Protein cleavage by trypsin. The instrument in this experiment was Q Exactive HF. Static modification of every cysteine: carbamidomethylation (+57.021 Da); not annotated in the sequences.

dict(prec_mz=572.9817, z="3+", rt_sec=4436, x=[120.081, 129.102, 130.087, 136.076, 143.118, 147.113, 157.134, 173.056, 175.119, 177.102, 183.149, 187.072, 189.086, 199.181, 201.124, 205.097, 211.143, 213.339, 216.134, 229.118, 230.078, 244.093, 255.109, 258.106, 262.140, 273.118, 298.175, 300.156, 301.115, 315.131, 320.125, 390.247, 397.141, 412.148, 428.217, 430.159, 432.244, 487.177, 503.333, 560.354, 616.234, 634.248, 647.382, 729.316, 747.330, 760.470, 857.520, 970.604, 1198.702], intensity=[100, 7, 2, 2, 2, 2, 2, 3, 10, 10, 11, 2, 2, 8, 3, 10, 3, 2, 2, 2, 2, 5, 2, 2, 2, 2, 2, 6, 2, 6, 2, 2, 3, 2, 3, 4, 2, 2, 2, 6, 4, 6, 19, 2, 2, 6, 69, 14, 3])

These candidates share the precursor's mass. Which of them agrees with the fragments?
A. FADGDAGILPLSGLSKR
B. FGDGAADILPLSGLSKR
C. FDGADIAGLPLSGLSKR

B (FGDGAADILPLSGLSKR).

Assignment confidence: 0.99
Fragment matches: y1+ 175.119, y3+ 390.247, y4+ 503.333, y5+ 560.354, y6+ 647.382, y7+ 760.470, y8+ 857.520, y9+ 970.604, b2+ 205.097, b3+ 320.125, b7+ 634.248, b8+ 747.330, b7-H2O+ 616.234, b8-H2O+ 729.316, a2+ 177.102, int GD 173.056, int LP-CO 183.149, int AD 187.072, int LS 201.124, int LP 211.143, int SK 216.134, int DI 229.118, int GDG 230.078, int DGA 244.093, int PLS 298.175, int ADI 300.156, int GDGA 301.115, int DGAA 315.131, immonium F 120.081